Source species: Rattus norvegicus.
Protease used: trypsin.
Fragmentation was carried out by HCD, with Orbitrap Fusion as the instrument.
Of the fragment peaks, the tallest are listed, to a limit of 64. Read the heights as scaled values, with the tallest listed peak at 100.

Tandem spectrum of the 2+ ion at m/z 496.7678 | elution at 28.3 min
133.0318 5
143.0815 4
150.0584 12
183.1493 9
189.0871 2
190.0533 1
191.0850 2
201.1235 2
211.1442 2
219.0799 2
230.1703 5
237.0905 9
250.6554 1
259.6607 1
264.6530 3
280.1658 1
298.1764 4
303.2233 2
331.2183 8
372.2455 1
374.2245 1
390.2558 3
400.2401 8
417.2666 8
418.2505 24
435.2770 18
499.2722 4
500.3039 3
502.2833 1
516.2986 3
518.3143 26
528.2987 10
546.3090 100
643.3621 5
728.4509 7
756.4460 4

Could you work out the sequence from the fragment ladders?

Precursor (2+) at m/z 496.7678: neutral mass 991.521 Da.

The b series is read from the N-terminus and starts from a proton (1.007):
b1 331.2183: +330.2110 = T with the terminal +229.16
b2 418.2505: +87.0322 = S
b3 546.3090: +128.0585 = Q
b4 643.3621: +97.0531 = P
b5 756.4460: +113.0839 = L/I
The last b ion falls 218.07 short of MH+ minus water, which corresponds to maybe A + M(+15.99), or M + S; order not shown

From these steps alone: [+229.1629]-TSQPL[218.07 Da]. L stands for leucine or isoleucine, which have the same mass.

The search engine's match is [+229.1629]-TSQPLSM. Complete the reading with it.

218.07 Da is SM, whose residues add up to 218.073.
Calculated mass 991.521 Da; observed 991.521 Da.

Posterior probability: 99%
Fragment ions: 150.0584 is y1, 237.0905 is y2, 331.2183 is b1, 418.2505 is b2, 546.3090 is b3, 643.3621 is b4, 756.4460 is b5, 219.0799 is y2-H2O, 400.2401 is b2-H2O, 528.2987 is b3-H2O, 303.2233 is a1, 390.2558 is a2, 518.3143 is a3, 728.4509 is a5, 183.1493 is int(PL-CO), 201.1235 is int(LS), 211.1442 is int(PL), 280.1658 is int(PLS-H2O), 298.1764 is int(PLS), 230.1703 is intact tag